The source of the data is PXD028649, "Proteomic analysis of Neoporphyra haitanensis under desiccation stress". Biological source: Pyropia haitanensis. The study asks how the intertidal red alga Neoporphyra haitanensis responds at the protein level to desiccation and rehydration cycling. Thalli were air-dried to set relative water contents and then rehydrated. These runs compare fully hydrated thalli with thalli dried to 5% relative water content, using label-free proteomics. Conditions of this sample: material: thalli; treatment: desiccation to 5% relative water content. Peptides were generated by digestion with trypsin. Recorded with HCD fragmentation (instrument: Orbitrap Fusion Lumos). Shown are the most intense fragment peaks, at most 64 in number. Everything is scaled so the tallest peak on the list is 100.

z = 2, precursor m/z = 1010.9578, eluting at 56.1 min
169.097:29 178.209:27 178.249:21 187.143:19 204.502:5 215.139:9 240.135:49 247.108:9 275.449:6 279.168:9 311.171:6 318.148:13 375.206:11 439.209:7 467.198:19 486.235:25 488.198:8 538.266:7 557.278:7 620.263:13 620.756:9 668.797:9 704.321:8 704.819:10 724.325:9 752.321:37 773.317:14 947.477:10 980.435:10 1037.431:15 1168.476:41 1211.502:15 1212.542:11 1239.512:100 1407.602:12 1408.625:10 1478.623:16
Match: ANSGHPGMPMGMAPAAYTLF, 90%
Mods: none
Theoretical neutral mass: 2019.9005 Da
Error: +0.3 ppm
Bond coverage: 8 of 19
Precursor neutral mass: 2019.901 Da
Peptide ends: one end was not made by the enzyme
Stretches of unproven order: A1-H5, P6-M8, P9-G11, P14-A15, Y17-T18, L19-F20
Assignments: y2 at 279.17 | b5 at 467.20 | b8 at 752.32 | b11 at 1037.43 | b12 at 1168.48 | b13 at 1239.51 | b13++ at 620.26 | b15 at 1407.60 | b16 at 1478.62 | a5 at 439.21 | a8 at 724.33 | int. AP at 169.10 | int. TL-CO at 187.14 | int. TL at 215.14 | int. APA at 240.14 | int. APAA at 311.17 | int. PMGMA at 488.20